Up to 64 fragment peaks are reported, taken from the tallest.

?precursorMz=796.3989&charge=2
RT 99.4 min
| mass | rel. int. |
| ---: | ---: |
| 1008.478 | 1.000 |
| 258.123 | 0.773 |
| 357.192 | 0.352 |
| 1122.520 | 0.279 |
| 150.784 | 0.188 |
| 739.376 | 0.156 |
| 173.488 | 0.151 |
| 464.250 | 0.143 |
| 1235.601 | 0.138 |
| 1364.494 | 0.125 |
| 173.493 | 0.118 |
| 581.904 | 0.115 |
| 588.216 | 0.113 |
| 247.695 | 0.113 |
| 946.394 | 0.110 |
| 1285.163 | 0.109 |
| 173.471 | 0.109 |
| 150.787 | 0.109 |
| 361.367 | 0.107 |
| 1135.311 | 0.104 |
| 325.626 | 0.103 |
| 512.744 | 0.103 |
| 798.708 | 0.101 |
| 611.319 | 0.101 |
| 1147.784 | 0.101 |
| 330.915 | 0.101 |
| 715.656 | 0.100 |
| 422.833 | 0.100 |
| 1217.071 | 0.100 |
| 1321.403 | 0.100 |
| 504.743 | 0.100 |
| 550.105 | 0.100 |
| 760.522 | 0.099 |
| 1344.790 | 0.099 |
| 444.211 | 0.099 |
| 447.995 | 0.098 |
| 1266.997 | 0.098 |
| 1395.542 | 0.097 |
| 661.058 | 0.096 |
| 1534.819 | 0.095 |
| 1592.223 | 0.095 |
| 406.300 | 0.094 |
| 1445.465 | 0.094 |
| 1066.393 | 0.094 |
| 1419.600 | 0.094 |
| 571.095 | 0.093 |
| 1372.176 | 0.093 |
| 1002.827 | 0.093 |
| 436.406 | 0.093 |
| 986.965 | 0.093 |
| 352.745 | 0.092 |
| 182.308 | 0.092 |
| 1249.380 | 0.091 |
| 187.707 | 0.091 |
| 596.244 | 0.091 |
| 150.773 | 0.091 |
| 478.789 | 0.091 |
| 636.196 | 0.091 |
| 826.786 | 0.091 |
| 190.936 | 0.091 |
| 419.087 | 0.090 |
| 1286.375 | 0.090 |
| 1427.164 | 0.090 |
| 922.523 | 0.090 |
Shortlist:
#1 AWVLNPGDGAFYGPK (99%)
Mods: none; Chemical formula: C76H106N18O20; Mass error: +0.1 ppm; Explained intensity: 35%; Bond coverage: 7 of 14; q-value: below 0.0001; Protein match: threonine--tRNA ligase (CHLRE_06g273300v5, A0A2K3DNH7); Protein positions: 492-506; Order not fixed by the main ion series: A1-W2, P6-D8, G9-A10, Y12-K15
Peak identities: {"b2": 258.123, "b3": 357.192, "y4": 464.250, "y10 2+": 504.743, "y5": 611.319, "y7": 739.376, "y10": 1008.478, "y11": 1122.520, "y12": 1235.601}

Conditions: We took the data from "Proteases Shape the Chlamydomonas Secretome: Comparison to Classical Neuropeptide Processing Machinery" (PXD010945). This one is from Chlamydomonas reinhardtii. Recorded for this sample: material: soluble secretome of mating gametes; extract: SDS-PAGE gel slice, tryptic digest. Digestion protease: trypsin. Which instrument? Orbitrap Fusion.